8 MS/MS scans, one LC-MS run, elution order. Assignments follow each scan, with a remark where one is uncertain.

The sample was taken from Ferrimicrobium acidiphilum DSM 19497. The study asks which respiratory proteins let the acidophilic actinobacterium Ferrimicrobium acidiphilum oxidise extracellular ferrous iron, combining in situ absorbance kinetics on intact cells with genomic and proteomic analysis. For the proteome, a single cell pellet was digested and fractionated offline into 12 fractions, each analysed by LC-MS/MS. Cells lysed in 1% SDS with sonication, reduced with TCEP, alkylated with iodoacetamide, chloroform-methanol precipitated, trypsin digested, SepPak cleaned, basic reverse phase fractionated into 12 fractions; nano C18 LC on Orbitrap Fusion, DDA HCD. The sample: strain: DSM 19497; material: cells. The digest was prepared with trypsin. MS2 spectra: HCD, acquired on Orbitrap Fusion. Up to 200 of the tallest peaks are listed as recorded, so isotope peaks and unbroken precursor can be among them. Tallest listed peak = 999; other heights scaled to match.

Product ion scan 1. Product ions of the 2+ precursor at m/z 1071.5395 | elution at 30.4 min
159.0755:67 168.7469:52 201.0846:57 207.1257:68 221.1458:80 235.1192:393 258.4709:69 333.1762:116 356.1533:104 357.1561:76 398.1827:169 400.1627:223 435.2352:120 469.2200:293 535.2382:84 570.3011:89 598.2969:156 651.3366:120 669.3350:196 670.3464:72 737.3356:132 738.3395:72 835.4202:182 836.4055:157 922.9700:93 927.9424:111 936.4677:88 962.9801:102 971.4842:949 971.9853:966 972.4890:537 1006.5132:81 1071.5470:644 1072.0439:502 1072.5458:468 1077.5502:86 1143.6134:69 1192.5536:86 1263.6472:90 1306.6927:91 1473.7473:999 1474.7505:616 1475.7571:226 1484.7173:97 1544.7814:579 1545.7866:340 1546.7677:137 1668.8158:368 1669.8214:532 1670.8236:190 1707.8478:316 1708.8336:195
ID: SIPHYAPLADAAVVTTSDGEK (confidence 0.99)
Fragment assignments: y15 at 1473.7473; y19++ M+1 at 971.9853; y19++ at 971.4842; prec++ at 1071.5470; y15 M+1 at 1474.7505; y16 at 1544.7814; y19++ M+2 at 972.4890; prec++ M+1 at 1072.0439; prec++ M+2 at 1072.5458; internal PH at 235.1192; y16 M+1 at 1545.7866; y17 at 1707.8478; internal PHYA at 469.2200; y15 M+2 at 1475.7571; b6 at 669.3350; internal PHY at 398.1827; y8 at 836.4055; b5 at 598.2969; y7 at 737.3356; b4 at 435.2352; b6-H2O at 651.3366; y3 at 333.1762; y19-NH3++ at 962.9801; y18++ at 922.9700; b13 at 1306.6927; a5 at 570.3011; y12 at 1192.5536; y11 at 1077.5502; y5 at 535.2382; y10 at 1006.5132; y7 M+1 at 738.3395; internal PH-CO at 207.1257

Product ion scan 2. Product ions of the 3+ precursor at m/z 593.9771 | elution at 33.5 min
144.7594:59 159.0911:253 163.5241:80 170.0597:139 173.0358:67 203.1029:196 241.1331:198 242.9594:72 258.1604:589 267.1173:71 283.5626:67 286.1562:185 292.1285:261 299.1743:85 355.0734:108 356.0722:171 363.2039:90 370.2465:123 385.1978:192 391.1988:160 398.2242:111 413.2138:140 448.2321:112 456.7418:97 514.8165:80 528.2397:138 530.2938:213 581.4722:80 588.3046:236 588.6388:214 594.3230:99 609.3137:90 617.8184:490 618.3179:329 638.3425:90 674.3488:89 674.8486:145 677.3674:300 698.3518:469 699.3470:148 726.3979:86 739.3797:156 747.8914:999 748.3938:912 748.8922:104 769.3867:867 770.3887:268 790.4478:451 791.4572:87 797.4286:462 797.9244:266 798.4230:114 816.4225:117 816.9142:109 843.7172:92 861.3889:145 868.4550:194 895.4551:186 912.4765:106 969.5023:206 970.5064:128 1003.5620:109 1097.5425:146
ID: WVFLHQTVAGIDHEK (confidence 0.99)
Fragment assignments: y13++ at 747.8914; y13++ M+1 at 748.3938; y7 at 769.3867; a2 at 258.1604; y11++ at 617.8184; y6 at 698.3518; y14++ at 797.4286; y11++ M+1 at 618.3179; y7 M+1 at 770.3887; y14++ M+1 at 797.9244; Imm-W at 159.0911; prec-NH3+++ at 588.3046; prec-NH3+++ M+1 at 588.6388; y9 at 969.5023; y8 at 868.4550; y7++ at 385.1978; b7-NH3 at 895.4551; b2 at 286.1562; y13-NH3++ at 739.3797; y12++ M+1 at 674.8486; y3 at 413.2138; y4 at 528.2397; y9 M+1 at 970.5064; y14++ M+2 at 798.4230; b7-NH3++ at 448.2321; b7 at 912.4765; y13++ M+2 at 748.8922; b7++ at 456.7418; y12++ at 674.3488

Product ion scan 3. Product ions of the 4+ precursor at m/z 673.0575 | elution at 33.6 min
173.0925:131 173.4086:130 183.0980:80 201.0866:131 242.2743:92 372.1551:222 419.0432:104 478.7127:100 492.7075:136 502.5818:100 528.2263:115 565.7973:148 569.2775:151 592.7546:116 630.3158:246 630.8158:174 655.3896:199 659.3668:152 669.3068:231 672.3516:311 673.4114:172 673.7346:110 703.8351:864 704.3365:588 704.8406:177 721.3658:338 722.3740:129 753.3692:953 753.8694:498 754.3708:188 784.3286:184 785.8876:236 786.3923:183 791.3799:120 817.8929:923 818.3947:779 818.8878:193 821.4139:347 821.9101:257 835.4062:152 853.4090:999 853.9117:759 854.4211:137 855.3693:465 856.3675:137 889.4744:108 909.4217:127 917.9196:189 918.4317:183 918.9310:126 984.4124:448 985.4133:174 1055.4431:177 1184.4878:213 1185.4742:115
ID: GM(ox)DHVIDAEAEVM(ox)EAREDELLER (confidence 0.90)
Fragment assignments: y14++ at 853.4090; y12++ at 753.3692; y13++ at 817.8929; y11++ at 703.8351; y13++ M+1 at 818.3947; y14++ M+1 at 853.9117; y11++ M+1 at 704.3365; y12++ M+1 at 753.8694; b8 at 855.3693; b9 at 984.4124; y14-CH4SO++ at 821.4139; y12-CH4SO++ at 721.3658; y14-CH4SO++ M+1 at 821.9101; y10++ at 630.3158; y13-CH4SO++ at 785.8876; b6 at 669.3068; b11 at 1184.4878; y15++ at 917.9196; y12++ M+2 at 754.3708; b7 at 784.3286; y13-CH4SO++ M+1 at 786.3923; b10 at 1055.4431; y11++ M+2 at 704.8406; y10++ M+1 at 630.8158; b9 M+1 at 985.4133; y5 at 659.3668; y14+++ at 569.2775; y9++ at 565.7973; y14++ M+2 at 854.4211; b8 M+1 at 856.3675; b9++ at 492.7075; internal AE-CO at 173.0925; internal AE at 201.0866; y15-NH3++ at 909.4217; b11++ at 592.7546; b10++ at 528.2263; y12+++ at 502.5818

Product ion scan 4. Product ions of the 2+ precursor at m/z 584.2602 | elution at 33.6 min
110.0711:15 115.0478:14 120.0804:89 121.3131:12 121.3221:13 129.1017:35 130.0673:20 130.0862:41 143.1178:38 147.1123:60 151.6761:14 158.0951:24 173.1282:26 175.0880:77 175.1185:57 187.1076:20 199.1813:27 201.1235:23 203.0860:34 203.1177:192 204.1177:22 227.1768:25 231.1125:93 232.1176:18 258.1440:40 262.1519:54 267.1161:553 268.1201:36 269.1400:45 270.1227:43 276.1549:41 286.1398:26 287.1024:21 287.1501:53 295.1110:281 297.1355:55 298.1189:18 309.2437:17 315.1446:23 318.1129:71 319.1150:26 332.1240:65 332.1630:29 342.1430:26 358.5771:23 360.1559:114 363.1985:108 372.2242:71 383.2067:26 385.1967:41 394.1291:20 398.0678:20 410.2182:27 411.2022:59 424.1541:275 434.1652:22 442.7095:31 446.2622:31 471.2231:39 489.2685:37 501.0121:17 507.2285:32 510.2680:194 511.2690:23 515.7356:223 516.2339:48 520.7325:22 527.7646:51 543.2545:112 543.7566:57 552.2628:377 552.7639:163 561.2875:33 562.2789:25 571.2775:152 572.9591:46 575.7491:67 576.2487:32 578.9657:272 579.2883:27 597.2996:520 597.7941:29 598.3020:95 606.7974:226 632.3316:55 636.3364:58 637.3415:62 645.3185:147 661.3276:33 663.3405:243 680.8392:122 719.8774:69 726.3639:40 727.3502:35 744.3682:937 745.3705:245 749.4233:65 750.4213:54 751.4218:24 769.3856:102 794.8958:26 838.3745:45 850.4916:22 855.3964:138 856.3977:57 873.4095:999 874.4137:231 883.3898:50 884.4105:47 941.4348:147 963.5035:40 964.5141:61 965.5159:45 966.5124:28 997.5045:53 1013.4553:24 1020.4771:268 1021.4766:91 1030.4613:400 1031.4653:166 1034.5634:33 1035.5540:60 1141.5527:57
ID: M(ox)FEFSFTSR (confidence 0.99)
Fragment assignments: y7 at 873.4095; y6 at 744.3682; a2 at 267.1161; y5 at 597.2996; prec-CH4SO++ at 552.2628; b2 at 295.1110; b3 at 424.1541; y8 at 1020.4771; y6 M+1 at 745.3705; y7 M+1 at 874.4137; y4 at 510.2680; prec-CH4SO++ M+1 at 552.7639; y7-H2O at 855.3964; b3-CH4SO at 360.1559; y3 at 363.1985; y5 M+1 at 598.3020; b2-CH4SO at 231.1125; y8 M+1 at 1021.4766; Imm-F at 120.0804; prec-NH3++ at 575.7491; y1 at 175.1185; y7-H2O M+1 at 856.3977; y2 at 262.1519; y6-H2O at 726.3639; a2 M+1 at 268.1201; prec-NH3++ M+1 at 576.2487; y5-H2O at 579.2883; y1-NH3 at 158.0951; y4 M+1 at 511.2690; b2-CH4SO M+1 at 232.1176
Probable co-eluting peptide: QWILASLGDHADAVEK, charge 3, m/z 584.97; its peaks: y1 at 147.1123; y2 at 276.1549; b2 at 315.1446; y4 at 446.2622; y5 at 561.2875; y7 at 769.3856; y8 at 884.4105; y9 at 941.4348; y11 at 1141.5527

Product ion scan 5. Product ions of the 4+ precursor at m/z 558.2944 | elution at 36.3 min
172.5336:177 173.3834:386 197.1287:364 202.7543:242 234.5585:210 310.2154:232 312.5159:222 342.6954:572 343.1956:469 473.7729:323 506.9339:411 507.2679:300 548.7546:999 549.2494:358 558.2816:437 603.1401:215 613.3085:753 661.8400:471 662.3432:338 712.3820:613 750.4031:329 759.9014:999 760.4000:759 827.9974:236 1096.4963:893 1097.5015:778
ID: TVHQFVPVLLPHDAVGNC(cam)AR (confidence 0.60)
Fragment assignments: y10++ at 548.7546; y14++ at 759.9014; y10 at 1096.4963; y10 M+1 at 1097.5015; y14++ M+1 at 760.4000; b5 at 613.3085; b6 at 712.3820; y12++ at 661.8400; y14+++ at 506.9339; internal VP at 197.1287; y12++ M+1 at 662.3432; y14+++ M+1 at 507.2679; internal PVL at 310.2154

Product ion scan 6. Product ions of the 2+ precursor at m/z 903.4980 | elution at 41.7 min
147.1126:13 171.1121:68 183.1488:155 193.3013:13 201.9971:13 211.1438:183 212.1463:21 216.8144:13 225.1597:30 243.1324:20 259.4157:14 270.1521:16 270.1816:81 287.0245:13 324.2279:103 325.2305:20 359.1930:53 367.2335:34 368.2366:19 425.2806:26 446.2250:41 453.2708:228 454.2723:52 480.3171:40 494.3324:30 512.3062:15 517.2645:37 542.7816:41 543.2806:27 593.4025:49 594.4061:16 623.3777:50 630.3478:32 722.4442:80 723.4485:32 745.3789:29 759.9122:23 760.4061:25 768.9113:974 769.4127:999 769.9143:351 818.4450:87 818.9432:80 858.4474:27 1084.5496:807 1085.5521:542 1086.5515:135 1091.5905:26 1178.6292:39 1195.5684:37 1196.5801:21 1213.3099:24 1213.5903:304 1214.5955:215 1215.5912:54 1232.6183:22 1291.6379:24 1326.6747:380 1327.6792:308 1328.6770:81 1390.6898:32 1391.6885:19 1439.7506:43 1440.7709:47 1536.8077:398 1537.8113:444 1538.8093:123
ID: GLVPILEPEIDIASPDK (confidence 0.99)
Fragment assignments: y14++ M+1 at 769.4127; y14++ at 768.9113; y10 at 1084.5496; y10 M+1 at 1085.5521; y14 M+1 at 1537.8113; y14 at 1536.8077; y12 at 1326.6747; y14++ M+2 at 769.9143; y12 M+1 at 1327.6792; y11 at 1213.5903; internal PILE at 453.2708; y11 M+1 at 1214.5955; internal PI at 211.1438; internal PI-CO at 183.1488; y10 M+2 at 1086.5515; y14 M+2 at 1538.8093; internal PIL at 324.2279; y15++ at 818.4450; y12 M+2 at 1328.6770; b3 at 270.1816; b7 at 722.4442; y15++ M+1 at 818.9432; b2 at 171.1121; y11 M+2 at 1215.5912; y3 at 359.1930; internal PILE M+1 at 454.2723; b6 at 593.4025; y13 at 1439.7506; y10++ at 542.7816; y4 at 446.2250; b5 at 480.3171; y11-H2O at 1195.5684; y5 at 517.2645; b4 at 367.2335; b7 M+1 at 723.4485; y6 at 630.3478; y7 at 745.3789; y10++ M+1 at 543.2806; y8 at 858.4474; y14-NH3++ at 760.4061; y14-H2O++ at 759.9122; y11-H2O M+1 at 1196.5801; internal PI M+1 at 212.1463; internal LE at 243.1324; internal PIL M+1 at 325.2305; b4 M+1 at 368.2366; b6 M+1 at 594.4061; y1 at 147.1126

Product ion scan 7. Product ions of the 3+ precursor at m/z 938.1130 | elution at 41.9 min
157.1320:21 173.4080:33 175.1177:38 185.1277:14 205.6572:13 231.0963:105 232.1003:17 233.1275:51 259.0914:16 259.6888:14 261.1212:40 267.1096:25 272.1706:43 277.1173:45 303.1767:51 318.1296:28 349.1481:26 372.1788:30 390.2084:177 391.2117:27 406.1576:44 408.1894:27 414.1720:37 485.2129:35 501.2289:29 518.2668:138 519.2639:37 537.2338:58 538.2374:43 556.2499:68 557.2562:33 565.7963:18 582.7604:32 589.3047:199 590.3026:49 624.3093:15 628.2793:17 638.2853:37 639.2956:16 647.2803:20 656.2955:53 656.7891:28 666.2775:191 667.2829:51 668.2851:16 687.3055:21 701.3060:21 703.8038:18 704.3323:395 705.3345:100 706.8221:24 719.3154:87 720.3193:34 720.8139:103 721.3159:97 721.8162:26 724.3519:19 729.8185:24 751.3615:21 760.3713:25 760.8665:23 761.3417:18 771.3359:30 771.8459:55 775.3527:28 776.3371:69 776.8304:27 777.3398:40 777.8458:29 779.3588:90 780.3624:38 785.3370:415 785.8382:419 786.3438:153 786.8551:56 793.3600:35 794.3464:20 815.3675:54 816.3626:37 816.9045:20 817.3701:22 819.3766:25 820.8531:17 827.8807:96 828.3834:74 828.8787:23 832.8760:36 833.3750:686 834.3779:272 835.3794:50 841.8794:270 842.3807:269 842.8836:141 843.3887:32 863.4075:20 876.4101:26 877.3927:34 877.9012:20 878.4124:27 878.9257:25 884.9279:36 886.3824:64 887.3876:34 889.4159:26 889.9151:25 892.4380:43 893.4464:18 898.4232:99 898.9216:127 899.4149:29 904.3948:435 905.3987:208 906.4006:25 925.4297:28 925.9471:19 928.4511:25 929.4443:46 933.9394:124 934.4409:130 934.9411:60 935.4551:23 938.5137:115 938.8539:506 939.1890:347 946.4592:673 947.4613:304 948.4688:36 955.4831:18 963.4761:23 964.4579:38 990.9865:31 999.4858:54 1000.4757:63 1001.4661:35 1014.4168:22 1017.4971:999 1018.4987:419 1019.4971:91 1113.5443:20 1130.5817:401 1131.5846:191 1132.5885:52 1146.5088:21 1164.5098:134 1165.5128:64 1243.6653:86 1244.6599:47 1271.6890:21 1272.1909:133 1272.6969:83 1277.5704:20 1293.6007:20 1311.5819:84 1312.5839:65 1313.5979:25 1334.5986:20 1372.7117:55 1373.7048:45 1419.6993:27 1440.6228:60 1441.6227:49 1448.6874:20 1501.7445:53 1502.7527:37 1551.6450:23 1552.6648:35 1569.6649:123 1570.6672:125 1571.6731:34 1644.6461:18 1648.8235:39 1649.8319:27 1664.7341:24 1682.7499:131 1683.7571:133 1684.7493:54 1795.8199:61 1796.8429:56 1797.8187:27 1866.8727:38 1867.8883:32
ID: EHFAAYGQPYFEELIALEDAQSQR (confidence 0.90); HEFAAYGQPYFEELIALEDAQSQR (confidence 0.10)
The peaks leave doubt about the order of one residue pair.
Fragment assignments under the best match: y9 at 1017.4971; y7 at 833.3750; y8 at 946.4592; b8 at 904.3948; b13++ M+1 at 785.8382; y9 M+1 at 1018.4987; b13++ at 785.3370; y10 at 1130.5817; y6 at 704.3323; y8 M+1 at 947.4613; y7 M+1 at 834.3779; b14++ at 841.8794; b14++ M+1 at 842.3807; b8 M+1 at 905.3987; y5 at 589.3047; internal PYFEE at 666.2775; y10 M+1 at 1131.5846; y3 at 390.2084; b13++ M+2 at 786.3438; b14++ M+2 at 842.8836; y4 at 518.2668; b10 at 1164.5098; b14 M+1 at 1683.7571; b14 at 1682.7499; b16++ M+1 at 934.4409; b15++ M+1 at 898.9216; b13 M+1 at 1570.6672; b16++ at 933.9394; b13 at 1569.6649; internal EE-CO at 231.0963; b12++ at 720.8139; y6 M+1 at 705.3345; b15++ at 898.4232; b12++ M+1 at 721.3159; y9 M+2 at 1019.4971; internal PYFEEL at 779.3588; b6 at 719.3154; y11 at 1243.6653; b11 at 1311.5819; b7 at 776.3371; b5 at 556.2499; b11 M+1 at 1312.5839; b10 M+1 at 1165.5128; b8-H2O at 886.3824; y9-NH3 at 1000.4757; b15 at 1795.8199; b12 at 1440.6228; b16++ M+2 at 934.9411; internal PYFE at 537.2338; y12 at 1372.7117; b14 M+2 at 1684.7493; y7-H2O at 815.3675; y9-H2O at 999.4858; y13 at 1501.7445; b11++ at 656.2955; y10 M+2 at 1132.5885; internal PY-CO at 233.1275; y2 at 303.1767; internal PYFEE M+1 at 667.2829; y7 M+2 at 835.3794; b12 M+1 at 1441.6227; y5 M+1 at 590.3026; y11 M+1 at 1244.6599; internal FE at 277.1173; y12 M+1 at 1373.7048; internal PYFE M+1 at 538.2374; b7 M+1 at 777.3398; internal PY at 261.1212; y14 at 1648.8235; y1 at 175.1177; b16 at 1866.8727; internal PYFEEL M+1 at 780.3624; y13 M+1 at 1502.7527; b3 at 414.1720; b14-H2O++ at 832.8760; y8 M+2 at 948.4688; b4 at 485.2129; b6 M+1 at 720.3193; b8-H2O M+1 at 887.3876; b13 M+2 at 1571.6731; b5 M+1 at 557.2562; b10++ at 582.7604; b16 M+1 at 1867.8883; b14++ M+3 at 843.3887; internal EEL at 372.1788; b9++ at 501.2289; b16-NH3++ at 925.4297; y14 M+1 at 1649.8319; y3 M+1 at 391.2117; y7-H2O++ at 408.1894; b12++ M+2 at 721.8162; b15-H2O++ at 889.4159; internal YGQ at 349.1481; b2 at 267.1096; b8 M+2 at 906.4006; b11 M+2 at 1313.5979; y8-H2O at 928.4511; b15-H2O++ M+1 at 889.9151; b14-H2O at 1664.7341; b13-H2O at 1551.6450; b6-H2O at 701.3060; internal IA-CO at 157.1320; y6-NH3 at 687.3055; b10-H2O at 1146.5088; y10-NH3 at 1113.5443; y10++ at 565.7963; internal EE-CO M+1 at 232.1003; internal EE at 259.0914; internal PYFEE M+2 at 668.2851; internal IA at 185.1277

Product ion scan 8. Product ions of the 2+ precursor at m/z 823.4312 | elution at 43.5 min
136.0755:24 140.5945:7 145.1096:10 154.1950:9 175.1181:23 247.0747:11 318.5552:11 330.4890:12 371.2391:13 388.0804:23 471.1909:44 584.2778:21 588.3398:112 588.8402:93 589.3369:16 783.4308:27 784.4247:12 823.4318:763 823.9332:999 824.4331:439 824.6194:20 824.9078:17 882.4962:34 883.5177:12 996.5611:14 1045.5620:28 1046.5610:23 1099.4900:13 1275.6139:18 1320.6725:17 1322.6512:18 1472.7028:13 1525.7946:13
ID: (pyro)-QIMDLYVC(cam)LRPVR (confidence 0.90)
Fragment assignments: prec++ M+1 at 823.9332; prec++ at 823.4318; prec++ M+2 at 824.4331; y9++ at 588.3398; y9++ M+1 at 588.8402; b4 at 471.1909; y7-NH3 at 882.4962; y8-NH3 at 1045.5620; y6-NH3 at 783.4308; Imm-Y at 136.0755; y1 at 175.1181; y8-NH3 M+1 at 1046.5610; b5 at 584.2778; b10 at 1275.6139; y9++ M+2 at 589.3369; y3 at 371.2391; internal MD at 247.0747